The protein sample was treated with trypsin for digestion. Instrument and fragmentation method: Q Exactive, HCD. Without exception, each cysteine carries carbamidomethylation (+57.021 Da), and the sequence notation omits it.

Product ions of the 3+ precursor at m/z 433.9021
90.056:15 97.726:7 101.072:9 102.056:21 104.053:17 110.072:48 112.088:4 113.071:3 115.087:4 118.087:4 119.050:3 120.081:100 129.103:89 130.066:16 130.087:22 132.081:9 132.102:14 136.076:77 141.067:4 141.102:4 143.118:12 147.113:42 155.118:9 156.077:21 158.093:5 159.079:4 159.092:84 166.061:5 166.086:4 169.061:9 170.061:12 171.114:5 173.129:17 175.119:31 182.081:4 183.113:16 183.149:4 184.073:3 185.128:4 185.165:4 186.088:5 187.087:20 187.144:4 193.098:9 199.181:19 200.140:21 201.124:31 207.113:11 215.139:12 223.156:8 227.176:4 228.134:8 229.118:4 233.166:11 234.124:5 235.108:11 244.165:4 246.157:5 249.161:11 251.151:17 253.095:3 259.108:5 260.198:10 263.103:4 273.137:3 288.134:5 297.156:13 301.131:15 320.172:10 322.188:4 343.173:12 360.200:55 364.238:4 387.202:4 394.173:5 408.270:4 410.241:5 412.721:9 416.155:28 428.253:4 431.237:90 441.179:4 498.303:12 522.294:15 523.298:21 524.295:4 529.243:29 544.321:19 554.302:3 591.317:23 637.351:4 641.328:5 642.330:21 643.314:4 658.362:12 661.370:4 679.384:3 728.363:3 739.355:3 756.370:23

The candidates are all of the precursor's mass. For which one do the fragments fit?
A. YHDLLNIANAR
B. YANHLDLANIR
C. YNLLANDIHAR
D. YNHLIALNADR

(A)

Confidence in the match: confident, 99%
Peak identities:
175.119,y1
246.157,y2
360.200,y3
431.237,y4
544.321,y5
658.362,y6
301.131,b2
416.155,b3
529.243,b4
642.330,b5
756.370,b6
158.093,y1-NH3
343.173,y3-NH3
273.137,a2
110.072,H immonium
112.088,R-NH3 immonium
136.076,Y immonium